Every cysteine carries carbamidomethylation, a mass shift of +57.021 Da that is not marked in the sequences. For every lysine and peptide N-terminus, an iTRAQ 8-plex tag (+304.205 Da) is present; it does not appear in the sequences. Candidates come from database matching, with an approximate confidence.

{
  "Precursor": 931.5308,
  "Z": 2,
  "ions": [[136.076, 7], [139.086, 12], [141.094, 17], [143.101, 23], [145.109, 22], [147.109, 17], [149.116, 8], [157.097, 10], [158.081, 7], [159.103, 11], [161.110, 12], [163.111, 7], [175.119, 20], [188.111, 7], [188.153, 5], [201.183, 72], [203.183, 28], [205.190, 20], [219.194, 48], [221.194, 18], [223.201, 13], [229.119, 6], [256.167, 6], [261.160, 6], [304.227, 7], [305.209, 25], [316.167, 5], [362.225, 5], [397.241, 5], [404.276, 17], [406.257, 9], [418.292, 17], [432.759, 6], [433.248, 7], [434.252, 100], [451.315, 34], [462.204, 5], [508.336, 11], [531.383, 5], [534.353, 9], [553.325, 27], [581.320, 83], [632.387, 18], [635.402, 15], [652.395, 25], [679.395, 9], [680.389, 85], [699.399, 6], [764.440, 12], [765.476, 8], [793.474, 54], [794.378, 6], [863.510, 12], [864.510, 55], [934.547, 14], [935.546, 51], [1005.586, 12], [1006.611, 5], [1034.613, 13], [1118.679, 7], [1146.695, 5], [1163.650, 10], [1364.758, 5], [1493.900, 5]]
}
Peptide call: EFVLAAVETM(ox)K 99%
PTMs: oxidation on M10
Elemental formula: C70[13C]14H140N18[15N]2O24S
Theoretical neutral mass: 1861.0480 Da
Intensity explained: 55%
Backbone bonds with an ion: 9 of 10
Source protein: Serine/threonine-protein phosphatase T (PTTT1_LOCUS2572, A0A8J9RZD4)
Position in protein: 195-205
Protein's organism: Phaeodactylum tricornutum
Measured neutral mass: 1861.047 Da
Residues whose order the peaks leave open: T9-M10
Peak annotations:
229.119	internal VE
305.209	whole tag
406.257	a1
434.252	b1
451.315	y1
534.353	y2-CH4SO
553.325	a2
581.320	b2
635.402	y3-CH4SO
652.395	a3
680.389	b3
699.399	y3
764.440	y4-CH4SO
765.476	a4
793.474	b4
863.510	y5-CH4SO
864.510	b5
934.547	y6-CH4SO
935.546	b6
1005.586	y7-CH4SO
1034.613	b7
1163.650	b8

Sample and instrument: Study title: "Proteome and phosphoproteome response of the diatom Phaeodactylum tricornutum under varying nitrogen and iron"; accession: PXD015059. Species sampled: Phaeodactylum tricornutum. Proteins were cut into peptides with trypsin. The data come from LTQ Orbitrap Velos.